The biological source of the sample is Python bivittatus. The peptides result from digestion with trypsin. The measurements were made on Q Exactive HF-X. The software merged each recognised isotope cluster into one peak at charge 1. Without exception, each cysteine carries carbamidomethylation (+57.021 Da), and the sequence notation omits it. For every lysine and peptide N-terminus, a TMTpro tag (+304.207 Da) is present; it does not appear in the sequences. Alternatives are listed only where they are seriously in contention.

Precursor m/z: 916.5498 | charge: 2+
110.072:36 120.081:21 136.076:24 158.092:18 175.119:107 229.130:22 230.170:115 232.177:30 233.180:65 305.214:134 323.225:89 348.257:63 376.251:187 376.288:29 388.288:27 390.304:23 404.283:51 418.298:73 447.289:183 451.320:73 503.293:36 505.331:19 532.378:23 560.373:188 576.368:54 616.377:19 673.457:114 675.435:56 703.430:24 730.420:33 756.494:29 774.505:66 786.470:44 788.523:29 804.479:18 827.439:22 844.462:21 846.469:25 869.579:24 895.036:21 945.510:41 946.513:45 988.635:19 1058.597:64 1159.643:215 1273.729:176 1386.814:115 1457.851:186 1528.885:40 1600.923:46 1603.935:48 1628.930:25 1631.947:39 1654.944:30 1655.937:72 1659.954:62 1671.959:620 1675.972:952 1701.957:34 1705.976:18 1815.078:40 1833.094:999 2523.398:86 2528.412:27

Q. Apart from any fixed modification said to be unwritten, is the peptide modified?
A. No, none to report.

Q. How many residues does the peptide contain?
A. Its length is 15 residues.

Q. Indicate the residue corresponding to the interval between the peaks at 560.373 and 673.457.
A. Peak-to-peak difference 113.084; matches leucine or isoleucine (L/I), residue mass 113.084.

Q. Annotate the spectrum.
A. y1+ (175.119), y5+ (503.293), y6+ (616.377), y7+ (730.420), y8+ (844.462), y9+ (945.510), y10+ (1058.597), y11+ (1159.643), b1+ (376.251), b2+ (447.289), b3+ (560.373), b4+ (673.457), b5+ (774.505), b7+ (988.635), y1-NH3+ (158.092), y2-NH3+ (229.130), y8-NH3+ (827.439), b5-H2O+ (756.494), b6-H2O+ (869.579), a1+ (348.257), a3+ (532.378), intact tag (305.214), y9+ iso1 (946.513)

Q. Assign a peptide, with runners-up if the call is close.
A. AALITITNNIGSIAR
Reliability: 99%
Also possible: none close